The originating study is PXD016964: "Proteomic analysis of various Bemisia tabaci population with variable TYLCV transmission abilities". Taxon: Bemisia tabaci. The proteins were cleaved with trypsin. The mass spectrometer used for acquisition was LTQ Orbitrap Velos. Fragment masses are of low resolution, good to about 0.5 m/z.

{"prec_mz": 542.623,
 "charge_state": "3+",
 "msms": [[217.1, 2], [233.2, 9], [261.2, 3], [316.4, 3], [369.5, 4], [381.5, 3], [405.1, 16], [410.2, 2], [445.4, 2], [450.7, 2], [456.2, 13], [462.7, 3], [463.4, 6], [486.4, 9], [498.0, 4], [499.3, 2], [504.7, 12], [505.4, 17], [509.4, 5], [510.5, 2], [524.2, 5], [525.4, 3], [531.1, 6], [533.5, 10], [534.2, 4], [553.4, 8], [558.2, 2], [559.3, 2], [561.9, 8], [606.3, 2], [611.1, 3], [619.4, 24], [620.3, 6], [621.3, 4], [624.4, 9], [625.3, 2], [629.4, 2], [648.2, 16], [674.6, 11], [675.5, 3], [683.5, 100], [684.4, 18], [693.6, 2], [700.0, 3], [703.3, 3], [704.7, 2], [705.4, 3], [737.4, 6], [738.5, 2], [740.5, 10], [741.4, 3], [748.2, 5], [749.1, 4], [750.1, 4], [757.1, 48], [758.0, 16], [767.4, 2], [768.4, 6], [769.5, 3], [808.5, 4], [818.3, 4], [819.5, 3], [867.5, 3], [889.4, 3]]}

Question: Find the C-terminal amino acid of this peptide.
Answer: K, lysine.

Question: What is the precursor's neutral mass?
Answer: M = (m/z − 1.00728) × 3 = 1624.847 Da.

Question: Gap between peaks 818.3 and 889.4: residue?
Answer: A residue mass of 71.0, that of alanine (A), matches the observed gap of 71.1.

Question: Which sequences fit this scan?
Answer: IFKDQGEALDKYAK
Estimated confidence: high
Runners-up: none in contention

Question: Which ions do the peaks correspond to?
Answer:
a2: 233.2
b2: 261.2
y7++: 405.1
b8++: 445.4
y12+++: 456.2
b4-H2O: 486.4
y9++: 498.0
y13+++: 505.4
y4: 509.4
y4 iso1: 510.5
y10++: 561.9
y5-H2O: 606.3
y11++: 619.4
y5: 624.4
y5 iso1: 625.3
y12-H2O++: 674.6
y12++: 683.5
y6: 737.4
y6 iso1: 738.5
b13++: 740.5
y13++: 757.1
y7: 808.5
b7: 818.3
b7 iso1: 819.5
b8: 889.4